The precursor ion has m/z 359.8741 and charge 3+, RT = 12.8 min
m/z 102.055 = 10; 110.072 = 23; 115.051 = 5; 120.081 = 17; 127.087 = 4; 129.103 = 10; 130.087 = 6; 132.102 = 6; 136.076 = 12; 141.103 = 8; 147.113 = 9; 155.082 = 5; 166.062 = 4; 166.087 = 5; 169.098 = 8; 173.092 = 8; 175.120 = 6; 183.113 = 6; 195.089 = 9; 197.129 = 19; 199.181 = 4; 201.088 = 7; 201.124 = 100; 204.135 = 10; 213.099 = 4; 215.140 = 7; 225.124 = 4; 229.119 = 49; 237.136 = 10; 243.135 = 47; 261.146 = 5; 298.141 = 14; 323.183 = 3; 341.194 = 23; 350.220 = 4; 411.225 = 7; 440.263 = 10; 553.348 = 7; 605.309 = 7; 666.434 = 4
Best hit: GGPAEIIVHGK - very strong, 99%
PTMs: none
Calculated mass: 1076.5978 Da
Error: +2.4 ppm
Cleavages seen: 7 of 10
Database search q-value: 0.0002
Order not shown by the fragments: P3-E5
Identified fragments:
m/z 102.055: imm. E
m/z 110.072: imm. H
m/z 115.051: b2
m/z 129.103: y1-H2O
m/z 130.087: y1-NH3
m/z 147.113: y1
m/z 204.135: y2
m/z 323.183: y3-H2O
m/z 341.194: y3
m/z 440.263: y4
m/z 553.348: y5
m/z 666.434: y6

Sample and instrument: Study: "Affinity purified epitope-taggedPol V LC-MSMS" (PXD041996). The analysed material came from Arabidopsis thaliana. Sample details: strain: T87 cell line; material: cultured cells; genotype: stably expressing 3xFLAG-10xHis-NRPE1 and GFP; extract: anti-FLAG affinity purified Pol V complex; medium: JPL3 medium. The sample was digested using trypsin. Acquisition: HCD on Q Exactive.